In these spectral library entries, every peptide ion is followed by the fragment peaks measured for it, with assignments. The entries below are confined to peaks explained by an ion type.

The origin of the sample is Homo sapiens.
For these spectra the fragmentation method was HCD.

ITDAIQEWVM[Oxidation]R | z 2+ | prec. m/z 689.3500
159.09 7 imm W
175.12 36 y1
187.14 62 a2
197.13 33 b2-18
215.14 50 b2
258.15 9 y2-64
288.12 67 int(TDA)
312.16 17 b3-18
322.15 16 y2
330.17 51 b3
357.22 11 y3-64
401.20 66 b4
421.22 14 y3
442.23 18 int(AIQE)
543.30 64 y4-64
607.30 41 y4
672.34 37 y5-64
736.35 49 y5
800.40 100 y6-64
846.39 12 y6-18
847.38 17 y6-17
864.40 96 y6
913.48 37 y7-64
977.49 28 y7
1163.56 28 y9
Confidence in the match: 0.90

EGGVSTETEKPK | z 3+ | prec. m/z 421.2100
129.10 100 y1-18
130.09 5 y1-17
147.11 7 y1
157.10 4 int(GV)
161.09 21 int(ST-28)
169.06 19 b2-18
171.08 19 int(ST-18)
189.09 23 int(ST)
203.10 17 int(TE-28)
213.09 5 int(TE-18)
226.16 16 y2-18
231.10 10 int(TE)
244.13 4 int(GVS)
244.17 29 y2
325.15 6 b4-18
357.20 26 y6-18^2
372.26 10 y3
407.72 6 y7-18^2
416.72 27 y7^2
451.23 21 y8-18^2
460.24 57 y8^2
501.30 8 y4
602.35 71 y5
713.38 14 y6-18
731.39 59 y6
832.45 7 y7
Confidence in the match: 0.90